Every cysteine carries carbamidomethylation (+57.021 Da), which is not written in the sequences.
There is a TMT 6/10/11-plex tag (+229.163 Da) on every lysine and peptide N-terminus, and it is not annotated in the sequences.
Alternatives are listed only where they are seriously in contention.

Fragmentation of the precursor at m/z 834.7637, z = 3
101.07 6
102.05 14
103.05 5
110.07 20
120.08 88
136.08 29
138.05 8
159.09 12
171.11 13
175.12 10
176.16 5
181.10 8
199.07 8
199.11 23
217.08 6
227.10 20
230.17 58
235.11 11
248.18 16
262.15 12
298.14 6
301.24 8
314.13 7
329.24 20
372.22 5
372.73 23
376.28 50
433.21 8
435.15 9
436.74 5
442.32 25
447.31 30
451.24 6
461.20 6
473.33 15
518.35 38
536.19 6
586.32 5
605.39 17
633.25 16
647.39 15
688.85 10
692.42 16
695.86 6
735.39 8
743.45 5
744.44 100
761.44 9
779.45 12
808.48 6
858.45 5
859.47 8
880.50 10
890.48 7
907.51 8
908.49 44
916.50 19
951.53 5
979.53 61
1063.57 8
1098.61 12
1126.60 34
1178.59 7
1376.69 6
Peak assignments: 102.05 imm. E, 120.08 imm. F, 136.08 imm. Y, 171.11 int. PT-CO, 181.10 int. PT-H2O, 199.07 int. SE-H2O, 199.11 int. PT, 217.08 int. SE, 227.10 int. PE, 230.17 cleaved tag, 298.14 int. PEA, 301.24 a1, 314.13 int. PTN[Deamidated], 329.24 b1, 372.73 y5++, 376.28 y1, 435.15 int. N[Deamidated]FGD, 442.32 b2, 447.31 y2, 461.20 int. FPTN[Deamidated], 518.35 y3, 605.39 b3, 633.25 int. PTN[Deamidated]FGD, 647.39 y4, 688.85 y11++, 692.42 b4, 744.44 y5, 761.44 b5-H2O, 779.45 b5, 859.47 y6, 880.50 a6, 890.48 b6-H2O, 908.49 b6, 916.50 y7, 951.53 a7, 979.53 b7, 1063.57 y8, 1098.61 a8, 1126.60 b8, 1178.59 y9, 1376.69 y11
Potential peptides:
- VLYSSEAFPTN[Deamidated]FGDPEAAK 98%
Modified residues: deamidation on N11; Matched intensity: 83%; Cleavages seen: 17 of 18; Protein's organism: Bos taurus; Neutral mass: 2501.269 Da; Residues whose order the peaks leave open: P9-T10

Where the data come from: Material from Bos taurus was analysed. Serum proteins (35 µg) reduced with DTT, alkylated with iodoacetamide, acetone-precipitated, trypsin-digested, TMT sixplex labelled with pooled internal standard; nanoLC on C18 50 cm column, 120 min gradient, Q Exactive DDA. Proteins were digested with trypsin. Mass spectrometer: Q Exactive.